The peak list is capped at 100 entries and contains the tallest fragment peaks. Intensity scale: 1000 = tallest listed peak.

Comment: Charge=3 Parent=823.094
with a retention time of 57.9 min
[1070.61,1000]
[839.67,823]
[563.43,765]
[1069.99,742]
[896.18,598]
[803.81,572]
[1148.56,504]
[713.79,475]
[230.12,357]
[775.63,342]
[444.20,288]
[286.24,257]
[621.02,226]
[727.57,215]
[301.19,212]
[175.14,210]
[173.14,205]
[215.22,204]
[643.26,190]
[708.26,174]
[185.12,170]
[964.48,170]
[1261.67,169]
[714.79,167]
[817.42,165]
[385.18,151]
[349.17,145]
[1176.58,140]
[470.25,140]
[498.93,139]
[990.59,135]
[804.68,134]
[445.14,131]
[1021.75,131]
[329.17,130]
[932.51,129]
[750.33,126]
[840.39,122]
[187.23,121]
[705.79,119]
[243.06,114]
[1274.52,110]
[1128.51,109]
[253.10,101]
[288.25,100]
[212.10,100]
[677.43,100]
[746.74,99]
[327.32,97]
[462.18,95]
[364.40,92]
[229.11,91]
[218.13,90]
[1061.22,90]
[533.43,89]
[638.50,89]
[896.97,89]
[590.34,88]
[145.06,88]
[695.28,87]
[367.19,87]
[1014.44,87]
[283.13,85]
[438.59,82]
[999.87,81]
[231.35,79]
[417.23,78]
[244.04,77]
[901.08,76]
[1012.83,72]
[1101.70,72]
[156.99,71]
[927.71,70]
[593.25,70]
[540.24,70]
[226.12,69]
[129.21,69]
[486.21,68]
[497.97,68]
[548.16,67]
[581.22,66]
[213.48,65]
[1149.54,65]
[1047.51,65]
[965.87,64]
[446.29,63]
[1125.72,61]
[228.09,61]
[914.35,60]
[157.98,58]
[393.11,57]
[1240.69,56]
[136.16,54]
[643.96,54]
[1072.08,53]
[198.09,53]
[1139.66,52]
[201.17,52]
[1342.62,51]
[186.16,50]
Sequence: TAGVPNHLAGPPDDERIPADVLGR
Chance of being right: 99%
Monoisotopic mass: 2466.2615 Da
Explained intensity: 50%
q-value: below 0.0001
From protein: Phosphoribosylaminoimidazole-succinocarboxamide synthase (purC, A0R4I0)
Residues whose order the peaks leave open: T1-A2, P11-D13, P18-D20, V21-G23
Labelled peaks: 145.06 (a(2)); 173.14 (b(2)); 175.14 (y(1)); 212.10 (b(3)-H2O); 230.12 (b(3)); 301.19 (a(4)); 329.17 (b(4)); 364.40 (y(7)^2); 444.20 (y(4)); 498.93 (y(9)^2); 540.24 (b(6)); 563.43 (y(10)^2); 621.02 (y(11)^2); 677.43 (b(7)); 713.79 (y(20)^3); 775.63 (y(14)^2); 803.81 (y(15)^2); 817.42 (precursor-H2O^3); 839.67 (y(16)^2); 840.39 (y(8)); 896.18 (y(17)^2); 964.48 (y(18)^2); 1021.75 (y(19)^2); 1061.22 (y(20)-H2O^2); 1069.99 (y(20)^2); 1125.72 (y(10)); 1148.56 (y(22)^2); 1240.69 (y(11)); 1342.62 (b(14))

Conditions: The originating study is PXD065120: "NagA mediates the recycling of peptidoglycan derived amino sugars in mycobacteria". Source organism: Mycolicibacterium smegmatis. Sample conditions: material: whole cells; medium: Middlebrook 7H9; time: mid-exponential phase (OD600 0.8); genotype: nagA deletion mutant. Peptides were generated by digestion with trypsin. The peptides were measured on Orbitrap Fusion. Fragment m/z values are accurate only to about 0.5.